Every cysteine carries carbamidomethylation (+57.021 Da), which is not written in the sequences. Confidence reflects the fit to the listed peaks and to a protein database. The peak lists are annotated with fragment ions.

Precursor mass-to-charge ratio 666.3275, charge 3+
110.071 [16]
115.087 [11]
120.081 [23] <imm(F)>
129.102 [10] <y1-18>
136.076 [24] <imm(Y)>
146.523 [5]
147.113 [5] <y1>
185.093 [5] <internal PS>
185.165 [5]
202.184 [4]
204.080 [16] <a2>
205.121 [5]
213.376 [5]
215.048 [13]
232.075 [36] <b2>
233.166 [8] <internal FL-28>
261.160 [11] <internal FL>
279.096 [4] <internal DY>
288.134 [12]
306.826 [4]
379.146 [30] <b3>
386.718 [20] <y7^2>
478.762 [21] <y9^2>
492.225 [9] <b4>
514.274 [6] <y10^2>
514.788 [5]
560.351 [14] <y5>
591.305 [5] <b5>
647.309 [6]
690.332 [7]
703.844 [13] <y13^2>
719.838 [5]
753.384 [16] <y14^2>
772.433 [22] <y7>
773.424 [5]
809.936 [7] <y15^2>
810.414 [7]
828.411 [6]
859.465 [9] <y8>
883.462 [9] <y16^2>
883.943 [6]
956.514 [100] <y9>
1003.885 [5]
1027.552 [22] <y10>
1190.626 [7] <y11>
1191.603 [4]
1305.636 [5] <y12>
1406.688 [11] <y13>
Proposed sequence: ACFLVTDYAPSPDGSIRK
Chance of being right: 0.99
Modified residues: only the fixed ones
Molecular formula: C88H137N23O28S
Calculated monoisotopic mass: 1995.9724 Da
Precursor mass error: -5.9 ppm
Matched intensity: 78%
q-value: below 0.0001
From protein: Voltage-gated potassium channel KCNC3 (Kcnc3, Q63959)
Position in protein: 707-724

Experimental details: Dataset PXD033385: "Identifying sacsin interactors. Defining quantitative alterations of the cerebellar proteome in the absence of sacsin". The study's record names Homo sapiens and Mus musculus. Conditions of this sample: strain: C57BL/6; material: cerebellum; genotype: wild type; extract: whole tissue lysate (8 M urea); method: Orbitrap Exploris 480. Peptides were produced with trypsin as the protease. Ions fragmented via HCD.